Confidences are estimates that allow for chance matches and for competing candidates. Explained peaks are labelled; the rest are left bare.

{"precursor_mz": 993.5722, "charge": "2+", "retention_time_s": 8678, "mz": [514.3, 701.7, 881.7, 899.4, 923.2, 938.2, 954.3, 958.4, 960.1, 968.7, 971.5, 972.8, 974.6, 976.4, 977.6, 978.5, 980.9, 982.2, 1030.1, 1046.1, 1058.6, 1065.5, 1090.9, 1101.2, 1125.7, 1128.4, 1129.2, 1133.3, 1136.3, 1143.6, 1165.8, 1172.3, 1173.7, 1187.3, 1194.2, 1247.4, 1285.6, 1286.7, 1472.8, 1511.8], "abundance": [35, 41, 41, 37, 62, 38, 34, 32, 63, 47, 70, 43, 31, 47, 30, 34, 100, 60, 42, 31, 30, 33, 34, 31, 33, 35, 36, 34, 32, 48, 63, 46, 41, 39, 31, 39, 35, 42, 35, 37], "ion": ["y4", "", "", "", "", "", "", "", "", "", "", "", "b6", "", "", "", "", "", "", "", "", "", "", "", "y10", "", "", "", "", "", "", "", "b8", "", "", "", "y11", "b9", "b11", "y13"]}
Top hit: (tmtpro)-AVLIC(cam)LAQLGEPELR
Assignment confidence: 0.99
Chemical formula: C82[13C]7H153N21[15N]2O25S
Mass error: -0.3 ppm
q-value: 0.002
Neutral mass: 1985.130 Da

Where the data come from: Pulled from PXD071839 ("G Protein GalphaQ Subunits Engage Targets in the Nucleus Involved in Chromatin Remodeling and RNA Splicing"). The sample material stems from Homo sapiens. Conditions of this sample: strain: HEK293A; material: cells; extract: streptavidin pulldown of biotinylated proteins; multiplexed conditions: Galphaq(Q209L)-TurboID, Galphaq(wild type)-TurboID, TurboID-CaaX control. Digestion enzyme: trypsin. Acquisition details: instrument Orbitrap Fusion, fragmentation CID. Expect fragment mass errors of up to 0.5 m/z.